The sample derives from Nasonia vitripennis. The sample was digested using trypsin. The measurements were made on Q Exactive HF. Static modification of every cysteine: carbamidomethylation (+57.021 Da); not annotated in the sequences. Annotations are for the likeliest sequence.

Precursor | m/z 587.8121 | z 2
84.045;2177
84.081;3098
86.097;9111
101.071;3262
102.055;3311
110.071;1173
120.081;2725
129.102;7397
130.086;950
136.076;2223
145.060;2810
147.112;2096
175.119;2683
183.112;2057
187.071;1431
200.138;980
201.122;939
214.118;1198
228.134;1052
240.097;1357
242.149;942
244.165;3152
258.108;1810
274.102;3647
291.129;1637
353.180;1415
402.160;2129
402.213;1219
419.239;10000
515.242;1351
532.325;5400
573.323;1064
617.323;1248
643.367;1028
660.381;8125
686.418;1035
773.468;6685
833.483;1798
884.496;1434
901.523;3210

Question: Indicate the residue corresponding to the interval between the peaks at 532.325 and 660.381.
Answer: Observed difference: 128.056. Matching residue: glutamine (Q). Residue mass: 128.059.

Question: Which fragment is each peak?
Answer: 175.12 -> y1 +R, 419.24 -> y3 +PF, 532.33 -> y4 +L, 660.38 -> y5 +Q, 773.47 -> y6 +L, 901.52 -> y7 +Q, 145.06 -> b2 +SG, 274.10 -> b3 +E, 402.16 -> b4 +Q, 515.24 -> b5 +L, 402.21 -> y3-NH3, 884.50 -> y7-NH3, 187.07 -> internal GE, 240.10 -> internal EQ-H2O, 242.15 -> internal QL, 258.11 -> internal EQ, 84.05 -> Imm-E-H2O, 86.10 -> Imm-L/I, 101.07 -> Imm-Q, 102.06 -> Imm-E, 120.08 -> Imm-F

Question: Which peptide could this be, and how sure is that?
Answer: SGEQLQLPFR (confident)

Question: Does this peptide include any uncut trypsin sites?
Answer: No missed sites.

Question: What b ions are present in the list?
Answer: b2, b3, b4 and b5.